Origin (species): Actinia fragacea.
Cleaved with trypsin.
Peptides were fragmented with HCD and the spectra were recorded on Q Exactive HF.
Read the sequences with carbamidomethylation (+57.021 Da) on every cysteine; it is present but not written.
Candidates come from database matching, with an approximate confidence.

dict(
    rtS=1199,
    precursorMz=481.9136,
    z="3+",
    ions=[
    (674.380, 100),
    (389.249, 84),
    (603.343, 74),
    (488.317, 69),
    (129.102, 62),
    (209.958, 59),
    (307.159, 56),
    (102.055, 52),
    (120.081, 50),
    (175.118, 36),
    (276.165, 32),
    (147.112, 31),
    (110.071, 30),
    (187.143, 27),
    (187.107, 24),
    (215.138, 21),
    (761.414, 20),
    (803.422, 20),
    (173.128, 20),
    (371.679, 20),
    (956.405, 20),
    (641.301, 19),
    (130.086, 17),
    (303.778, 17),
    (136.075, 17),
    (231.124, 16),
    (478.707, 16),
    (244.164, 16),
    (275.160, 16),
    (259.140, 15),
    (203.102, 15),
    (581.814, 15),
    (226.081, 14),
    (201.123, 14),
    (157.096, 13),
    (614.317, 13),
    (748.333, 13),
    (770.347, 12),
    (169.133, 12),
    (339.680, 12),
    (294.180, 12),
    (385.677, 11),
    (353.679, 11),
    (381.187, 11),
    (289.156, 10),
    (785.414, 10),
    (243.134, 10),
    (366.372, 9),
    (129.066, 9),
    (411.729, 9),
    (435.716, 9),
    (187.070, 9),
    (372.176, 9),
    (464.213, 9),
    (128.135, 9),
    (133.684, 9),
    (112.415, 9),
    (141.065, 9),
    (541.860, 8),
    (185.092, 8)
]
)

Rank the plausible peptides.
KHDM[Oxidation]LEADVITR (prob. 99%)

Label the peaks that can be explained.
102.06 -> Imm-E, 110.07 -> Imm-H, 175.12 -> y1, 187.07 -> internal-AD, 187.14 -> internal-IT-CO, 215.14 -> internal-IT, 243.13 -> internal-LE, 259.14 -> y2-NH3, 276.17 -> y2, 381.19 -> b3, 385.68 -> b6(2+), 389.25 -> y3, 478.71 -> b8(2+), 488.32 -> y4, 603.34 -> y5, 641.30 -> b5, 674.38 -> y6, 770.35 -> b6, 785.41 -> y7-H2O, 803.42 -> y7, 956.41 -> b8

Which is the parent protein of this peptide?
Spectrin alpha chain, non-erythrocytic 1-like (LOC116308157, A0A6P8J9G7, Actinia tenebrosa), residues 722 to 733.

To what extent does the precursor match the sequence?
Calculation gives m/z 481.9135, hence an error of +0.1 ppm.

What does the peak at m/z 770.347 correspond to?
At m/z 770.347 the ion is b6, which denotes the first 6 residues (KHDMLE), charge 1+.